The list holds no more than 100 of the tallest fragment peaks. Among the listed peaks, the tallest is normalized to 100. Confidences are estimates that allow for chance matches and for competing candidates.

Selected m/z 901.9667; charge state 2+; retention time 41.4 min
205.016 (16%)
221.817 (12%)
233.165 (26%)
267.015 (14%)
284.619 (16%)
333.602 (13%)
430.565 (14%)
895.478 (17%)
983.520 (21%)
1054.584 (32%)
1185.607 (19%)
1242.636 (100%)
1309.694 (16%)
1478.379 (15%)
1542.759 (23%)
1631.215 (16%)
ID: FISNVGMATNYLVFAR 0.90
Monoisotopic mass: 1801.9185 Da
Share of listed intensity explained: 60%
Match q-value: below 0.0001
Protein match: Acyl-CoA dehydrogenase (acdA5, A0A0D8FQ85)
Location: 151-166
Order taken from the database: F1-I2, S3-V5, T9-R16
Peaks accounted for: 983.52: y8, 1054.58: y9 +A, 1185.61: y10 +M, 1242.64: y11 +G, 1542.76: y14 +SNV, 233.17: a2

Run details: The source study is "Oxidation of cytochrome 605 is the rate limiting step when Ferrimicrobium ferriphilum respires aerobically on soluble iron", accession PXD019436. Organism: Ferrimicrobium acidiphilum DSM 19497. Experimental condition: strain: DSM 19497; material: cells. The digesting enzyme was trypsin. Mass spectrometer: Orbitrap Fusion. Fragmentation method: HCD.